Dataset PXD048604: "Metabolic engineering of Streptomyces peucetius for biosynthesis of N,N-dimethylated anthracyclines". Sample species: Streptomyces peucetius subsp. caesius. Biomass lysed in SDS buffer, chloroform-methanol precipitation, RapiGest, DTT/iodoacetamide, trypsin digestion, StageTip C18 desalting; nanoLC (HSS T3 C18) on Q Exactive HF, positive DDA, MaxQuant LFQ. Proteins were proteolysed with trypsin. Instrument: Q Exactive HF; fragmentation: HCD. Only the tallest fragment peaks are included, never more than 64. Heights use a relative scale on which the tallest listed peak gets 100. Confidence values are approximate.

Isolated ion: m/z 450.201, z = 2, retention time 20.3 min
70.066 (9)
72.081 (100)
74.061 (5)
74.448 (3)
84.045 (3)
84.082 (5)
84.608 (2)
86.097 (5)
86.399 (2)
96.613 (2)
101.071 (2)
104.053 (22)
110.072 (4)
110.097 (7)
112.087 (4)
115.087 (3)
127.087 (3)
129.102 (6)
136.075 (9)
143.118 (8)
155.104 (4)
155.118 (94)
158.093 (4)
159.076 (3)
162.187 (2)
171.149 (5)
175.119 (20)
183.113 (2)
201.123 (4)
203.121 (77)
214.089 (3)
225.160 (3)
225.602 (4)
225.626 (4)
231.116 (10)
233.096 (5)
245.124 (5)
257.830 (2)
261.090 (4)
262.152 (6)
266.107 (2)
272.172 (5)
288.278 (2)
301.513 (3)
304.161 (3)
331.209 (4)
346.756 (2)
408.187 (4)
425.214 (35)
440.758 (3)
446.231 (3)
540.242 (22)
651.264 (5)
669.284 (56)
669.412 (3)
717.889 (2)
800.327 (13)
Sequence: VMEDYSR - near certain, 99%
Chemical formula: C37H58N10O14S
Calculated mass: 898.3855 Da
Intensity explained: 63%
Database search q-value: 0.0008
Measured neutral mass: 898.387 Da
Fragment assignments: imm V 72.081; a2 203.121; y5 669.284; y3 425.214; y4 540.242; imm M 104.053; y1 175.119; y6 800.327; b2 231.116; imm Y 136.075; y2 262.152; internal ME-CO 233.096; y2-NH3 245.124; internal ME 261.090; imm R-NH3 112.087; y3-NH3 408.187; y1-NH3 158.093; imm E-H2O 84.045